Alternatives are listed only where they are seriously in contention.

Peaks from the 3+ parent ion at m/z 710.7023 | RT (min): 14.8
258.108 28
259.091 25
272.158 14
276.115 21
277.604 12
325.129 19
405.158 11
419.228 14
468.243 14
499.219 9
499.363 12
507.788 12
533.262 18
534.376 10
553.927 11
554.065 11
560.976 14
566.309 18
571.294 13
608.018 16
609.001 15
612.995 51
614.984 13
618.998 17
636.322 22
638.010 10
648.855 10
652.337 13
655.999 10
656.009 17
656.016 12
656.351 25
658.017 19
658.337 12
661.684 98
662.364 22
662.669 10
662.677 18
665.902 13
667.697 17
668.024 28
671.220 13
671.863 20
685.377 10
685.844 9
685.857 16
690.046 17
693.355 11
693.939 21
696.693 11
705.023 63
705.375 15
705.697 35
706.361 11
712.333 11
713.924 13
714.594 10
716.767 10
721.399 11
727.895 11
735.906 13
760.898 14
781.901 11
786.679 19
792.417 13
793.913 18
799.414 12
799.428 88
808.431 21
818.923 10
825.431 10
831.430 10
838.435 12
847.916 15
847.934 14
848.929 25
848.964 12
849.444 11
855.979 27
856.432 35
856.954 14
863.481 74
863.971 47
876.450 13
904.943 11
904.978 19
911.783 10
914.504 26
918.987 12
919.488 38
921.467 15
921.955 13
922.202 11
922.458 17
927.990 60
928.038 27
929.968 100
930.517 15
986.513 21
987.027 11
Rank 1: SAIFGGARPREEVVQKEQE (secure, 99%)
Modifications: none
Formula: C91H148N28O31
Precursor error: -0.7 ppm
Precursor neutral mass: 2129.085 Da
Stretches of unproven order: S1-A2, A7-R8, P9-E12, V14-Q15, Q18-E19
Matched peaks: [(276.115, "y(2)"), (405.158, "y(3)"), (685.844, "y(11)++"), (799.414, "y(13)++"), (856.432, "y(15)++"), (929.968, "y(16)++"), (986.513, "y(17)++"), (272.158, "b(3)"), (419.228, "b(4)"), (533.262, "b(6)"), (636.322, "b(12)++"), (685.857, "b(13)++"), (799.428, "b(15)++"), (863.481, "b(16)++"), (927.990, "b(17)++"), (258.108, "y(2)-H2O"), (259.091, "y(2)-NH3"), (818.923, "y(14)-H2O++"), (847.934, "y(15)-NH3++"), (921.467, "y(16)-NH3++"), (918.987, "b(17)-H2O++"), (919.488, "b(17)-NH3++"), (705.023, "parent-NH3+++")]

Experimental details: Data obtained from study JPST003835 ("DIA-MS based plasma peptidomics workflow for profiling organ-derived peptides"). The specimen is from Mus musculus. Sample details: material: hippocampus; extract: endogenous peptide extract. Data were acquired on peptides that had not been treated with a protease. The spectra were recorded on timsTOF HT.